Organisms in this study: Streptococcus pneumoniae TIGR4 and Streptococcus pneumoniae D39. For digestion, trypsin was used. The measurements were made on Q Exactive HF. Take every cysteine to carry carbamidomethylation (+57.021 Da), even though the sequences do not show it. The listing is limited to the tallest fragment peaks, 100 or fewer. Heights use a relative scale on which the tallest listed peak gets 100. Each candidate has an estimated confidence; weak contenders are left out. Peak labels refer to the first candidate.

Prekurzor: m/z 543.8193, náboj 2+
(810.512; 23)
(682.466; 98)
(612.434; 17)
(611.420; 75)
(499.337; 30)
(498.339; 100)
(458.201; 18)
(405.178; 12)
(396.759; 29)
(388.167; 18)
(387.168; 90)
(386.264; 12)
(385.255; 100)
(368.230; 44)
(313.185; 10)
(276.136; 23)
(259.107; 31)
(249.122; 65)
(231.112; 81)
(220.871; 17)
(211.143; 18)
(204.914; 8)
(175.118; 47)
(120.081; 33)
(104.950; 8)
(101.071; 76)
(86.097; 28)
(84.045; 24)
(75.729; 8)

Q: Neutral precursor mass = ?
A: Computed: 1085.624 Da. Method: (m/z − 1.00728) × 2.

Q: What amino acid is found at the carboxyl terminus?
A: Arginine, symbol R.

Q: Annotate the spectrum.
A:
ion	m/z
E-18 immonium	84.045
L/I immonium	86.097
Q immonium	101.071
F immonium	120.081
y(1)	175.118
int. LP	211.143
a(2)	249.122
b(2)-18	259.107
int. FQ	276.136
int. QAI	313.185
y(3)-17	368.230
y(3)	385.255
b(3)-18	387.168
b(3)	405.178
b(4)-18	458.201
y(4)	498.339
y(5)	611.420
y(6)	682.466
y(7)	810.512

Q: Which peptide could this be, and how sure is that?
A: EFQAILPIR
Confidence: high, 99%

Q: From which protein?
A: DNA gyrase subunit B (gyrB, P0A4L9, Streptococcus pneumoniae), residues 448 to 456.

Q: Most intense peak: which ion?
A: Assignment for m/z 498.339: y(4), i.e. the last 4 residues (LPIR), charge 1+.

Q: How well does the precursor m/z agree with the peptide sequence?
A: Theoretical m/z 543.8189; mass error +0.7 ppm.